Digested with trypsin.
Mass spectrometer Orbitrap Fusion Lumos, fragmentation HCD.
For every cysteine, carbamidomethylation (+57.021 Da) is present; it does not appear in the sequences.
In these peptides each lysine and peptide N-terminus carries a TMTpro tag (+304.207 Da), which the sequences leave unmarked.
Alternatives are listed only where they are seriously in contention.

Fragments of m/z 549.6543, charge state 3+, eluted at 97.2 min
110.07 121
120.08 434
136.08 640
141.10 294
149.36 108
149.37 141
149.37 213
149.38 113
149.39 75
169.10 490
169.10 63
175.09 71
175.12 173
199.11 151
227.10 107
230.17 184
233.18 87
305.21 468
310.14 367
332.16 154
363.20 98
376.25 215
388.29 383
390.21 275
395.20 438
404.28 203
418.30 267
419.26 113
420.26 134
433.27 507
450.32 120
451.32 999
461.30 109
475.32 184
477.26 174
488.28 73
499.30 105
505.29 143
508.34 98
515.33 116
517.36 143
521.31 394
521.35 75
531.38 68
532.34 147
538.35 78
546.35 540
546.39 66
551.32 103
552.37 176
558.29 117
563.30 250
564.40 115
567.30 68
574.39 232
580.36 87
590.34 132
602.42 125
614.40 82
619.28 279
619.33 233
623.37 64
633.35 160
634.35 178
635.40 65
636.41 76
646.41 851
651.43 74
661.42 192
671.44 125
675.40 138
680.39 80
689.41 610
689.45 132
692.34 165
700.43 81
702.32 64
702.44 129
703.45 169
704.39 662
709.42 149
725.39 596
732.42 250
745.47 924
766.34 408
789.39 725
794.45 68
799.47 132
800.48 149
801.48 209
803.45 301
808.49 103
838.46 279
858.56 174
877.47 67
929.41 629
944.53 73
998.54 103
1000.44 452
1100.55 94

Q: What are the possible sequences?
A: LVEVIPEGAM(+15.99)LR - 0.99

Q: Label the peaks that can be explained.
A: y1 at 175.12; cleaved tag at 305.21; y7-CH4SO++ at 363.20; y7++ at 395.20; b1 at 418.30; y5-CH4SO at 499.30; b2 at 517.36; y5 at 563.30; b3 at 646.41; y6 at 692.34; y7-CH4SO at 725.39; b4 at 745.47; y7 at 789.39; b5 at 858.56